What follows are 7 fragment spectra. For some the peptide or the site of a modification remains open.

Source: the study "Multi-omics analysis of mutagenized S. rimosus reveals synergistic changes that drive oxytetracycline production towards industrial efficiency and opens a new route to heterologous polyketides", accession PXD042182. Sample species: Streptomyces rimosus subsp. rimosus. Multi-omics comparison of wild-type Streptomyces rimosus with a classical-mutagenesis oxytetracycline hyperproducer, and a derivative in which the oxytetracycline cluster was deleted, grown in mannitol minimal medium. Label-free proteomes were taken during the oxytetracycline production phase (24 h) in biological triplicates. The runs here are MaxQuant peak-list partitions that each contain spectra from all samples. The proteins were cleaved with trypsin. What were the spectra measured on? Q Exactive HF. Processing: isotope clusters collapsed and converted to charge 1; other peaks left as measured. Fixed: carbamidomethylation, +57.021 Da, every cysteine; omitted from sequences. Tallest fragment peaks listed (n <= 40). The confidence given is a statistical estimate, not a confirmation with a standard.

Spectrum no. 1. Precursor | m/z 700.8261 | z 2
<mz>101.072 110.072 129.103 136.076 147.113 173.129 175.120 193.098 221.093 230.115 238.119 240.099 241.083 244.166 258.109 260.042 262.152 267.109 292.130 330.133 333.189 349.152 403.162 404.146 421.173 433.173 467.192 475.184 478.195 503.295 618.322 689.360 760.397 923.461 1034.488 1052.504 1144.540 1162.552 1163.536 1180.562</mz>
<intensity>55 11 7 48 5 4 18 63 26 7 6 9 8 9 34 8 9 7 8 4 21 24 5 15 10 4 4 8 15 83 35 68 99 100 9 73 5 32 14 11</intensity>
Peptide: GYQEYAADGIASR
Reliability: 0.99
Calculated monoisotopic mass: 1399.6368 Da; Precursor error: +0.6 ppm; Intensity explained: 89%; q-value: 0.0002; Neutral mass: 1399.638 Da
Peaks accounted for: 923.46: y_9+, 760.40: y_8+, 503.30: y_5+, 1052.50: y_10+, 689.36: y_7+, 193.10: a_2+, 101.07: immonium Q, 136.08: immonium Y, 618.32: y_6+, 258.11: int. QE, 1162.55: y_11-H2O+, 221.09: b_2+, 349.15: b_3+, 333.19: y_3+, 175.12: y_1+, 478.20: b_4+, 1163.54: y_11-NH3+, 1180.56: y_11+, 421.17: int. YQE, 240.10: int. QE-H2O, 262.15: y_2+, 1034.49: y_10-H2O+, 292.13: int. YQ, 230.12: int. QE-CO, 403.16: int. YQE-H2O

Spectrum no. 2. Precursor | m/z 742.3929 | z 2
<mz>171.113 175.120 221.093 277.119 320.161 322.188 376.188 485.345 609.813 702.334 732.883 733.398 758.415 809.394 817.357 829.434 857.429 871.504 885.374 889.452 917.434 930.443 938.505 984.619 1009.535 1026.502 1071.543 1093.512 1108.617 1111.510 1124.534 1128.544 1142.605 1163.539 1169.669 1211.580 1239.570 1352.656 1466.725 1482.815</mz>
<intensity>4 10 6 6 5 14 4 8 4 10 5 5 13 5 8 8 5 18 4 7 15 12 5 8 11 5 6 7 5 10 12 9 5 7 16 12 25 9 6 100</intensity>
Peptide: AVELGAEAALPTGER
Reliability: 0.60
Neutral mass: 1482.771 Da
Peaks accounted for: 175.12: y_1+, 1071.54: y_11+, 733.40: p-H2O++, 171.11: b_2+

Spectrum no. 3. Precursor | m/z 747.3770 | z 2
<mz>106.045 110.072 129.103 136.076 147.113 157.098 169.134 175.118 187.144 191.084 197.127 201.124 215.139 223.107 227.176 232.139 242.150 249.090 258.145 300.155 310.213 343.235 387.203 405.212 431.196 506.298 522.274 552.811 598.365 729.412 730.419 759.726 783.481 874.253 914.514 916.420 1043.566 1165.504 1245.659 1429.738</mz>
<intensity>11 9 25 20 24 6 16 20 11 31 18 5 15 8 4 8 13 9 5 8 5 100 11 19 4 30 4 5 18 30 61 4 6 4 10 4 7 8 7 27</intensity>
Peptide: TM(+15.99)TTEMGKPLAAAR
Reliability: 0.90
Calculated monoisotopic mass: 1492.7378 Da; Precursor error: +1.1 ppm; Intensity explained: 12%; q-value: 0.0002; Neutral mass: 1492.739 Da
Peaks accounted for: 175.12: y_1+, 598.37: y_6+, 914.51: y_9+, 249.09: b_2+, 1043.57: y_10+, 1245.66: y_12+, 783.48: y_8+

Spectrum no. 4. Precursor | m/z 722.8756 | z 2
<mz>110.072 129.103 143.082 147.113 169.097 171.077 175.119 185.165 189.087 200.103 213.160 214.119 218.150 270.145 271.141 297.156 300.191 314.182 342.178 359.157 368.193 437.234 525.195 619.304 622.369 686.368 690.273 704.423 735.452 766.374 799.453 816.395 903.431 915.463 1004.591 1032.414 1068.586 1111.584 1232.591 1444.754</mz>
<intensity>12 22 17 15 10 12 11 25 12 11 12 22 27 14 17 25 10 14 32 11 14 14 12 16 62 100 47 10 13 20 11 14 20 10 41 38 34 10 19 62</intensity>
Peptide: IVSLEHFGASADAK
Reliability: 0.99
Calculated monoisotopic mass: 1443.7358 Da; Precursor error: +0.6 ppm; Intensity explained: 29%; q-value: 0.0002; Neutral mass: 1443.737 Da
Peaks accounted for: 1444.75: p+, 218.15: y_2+, 185.17: a_2+, 129.10: y_1-H2O+, 903.43: y_9+, 766.37: y_8+, 1232.59: y_12+, 619.30: y_7+, 147.11: y_1+, 213.16: b_2+, 110.07: immonium H, 300.19: b_3+

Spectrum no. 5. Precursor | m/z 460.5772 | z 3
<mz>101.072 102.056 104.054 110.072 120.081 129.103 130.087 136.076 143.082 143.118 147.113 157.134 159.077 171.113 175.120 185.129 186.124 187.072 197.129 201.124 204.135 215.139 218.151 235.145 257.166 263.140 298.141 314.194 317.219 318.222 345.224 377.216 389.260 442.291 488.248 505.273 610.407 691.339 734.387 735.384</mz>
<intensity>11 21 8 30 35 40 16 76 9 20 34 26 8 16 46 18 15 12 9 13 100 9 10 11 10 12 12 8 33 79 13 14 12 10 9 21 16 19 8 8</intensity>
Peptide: LAYVEIGEQTTR
Reliability: 0.90
Calculated monoisotopic mass: 1378.7092 Da; Precursor error: +0.4 ppm; Intensity explained: 30%; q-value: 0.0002; Neutral mass: 1378.710 Da
Peaks accounted for: 136.08: immonium Y, 175.12: y_1+, 157.13: a_2+, 505.27: y_4+, 102.06: immonium E, 691.34: y_6+, 185.13: b_2+, 377.22: y_3+, 101.07: immonium Q, 488.25: y_4-NH3+

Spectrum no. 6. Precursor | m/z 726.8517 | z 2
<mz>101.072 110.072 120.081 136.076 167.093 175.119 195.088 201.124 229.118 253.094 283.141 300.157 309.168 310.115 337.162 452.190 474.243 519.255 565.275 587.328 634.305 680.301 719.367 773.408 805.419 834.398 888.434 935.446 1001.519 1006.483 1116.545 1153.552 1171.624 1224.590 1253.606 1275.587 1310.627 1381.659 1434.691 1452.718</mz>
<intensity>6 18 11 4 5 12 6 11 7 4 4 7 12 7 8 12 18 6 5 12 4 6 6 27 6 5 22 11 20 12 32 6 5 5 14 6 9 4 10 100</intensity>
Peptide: AAGHDLDWLGGGGAR
Reliability: 0.99
Calculated monoisotopic mass: 1451.6906 Da; Precursor error: -1.2 ppm; Intensity explained: 56%; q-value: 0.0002; Neutral mass: 1451.689 Da
Peaks accounted for: 1116.55: y_11+, 773.41: y_8+, 888.43: y_9+, 1001.52: y_10+, 474.24: y_6+, 110.07: immonium H, 1253.61: y_12+, 309.17: a_4+, 175.12: y_1+, 452.19: b_5+, 587.33: y_7+, 201.12: int. DL-CO, 1310.63: y_13+, 337.16: b_4+, 310.12: int. GHD, 229.12: int. DL, 195.09: int. GH, 680.30: b_7+, 565.28: b_6+, 167.09: int. GH-CO, 253.09: int. HD, 1381.66: y_14+

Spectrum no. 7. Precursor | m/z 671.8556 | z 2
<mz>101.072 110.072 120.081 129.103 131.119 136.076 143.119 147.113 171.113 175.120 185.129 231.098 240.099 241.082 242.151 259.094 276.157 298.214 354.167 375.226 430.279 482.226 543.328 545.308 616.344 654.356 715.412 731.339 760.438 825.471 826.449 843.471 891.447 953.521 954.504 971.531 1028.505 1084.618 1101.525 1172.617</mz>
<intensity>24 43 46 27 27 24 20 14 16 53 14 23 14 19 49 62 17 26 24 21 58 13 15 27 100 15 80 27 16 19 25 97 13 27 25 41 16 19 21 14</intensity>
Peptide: AVGEAGTALGFPPR
Reliability: 0.45
Neutral mass: 1341.697 Da
Peaks accounted for: 175.12: y_1+, 120.08: immonium F, 143.12: a_2+, 171.11: b_2+, 1172.62: y_12+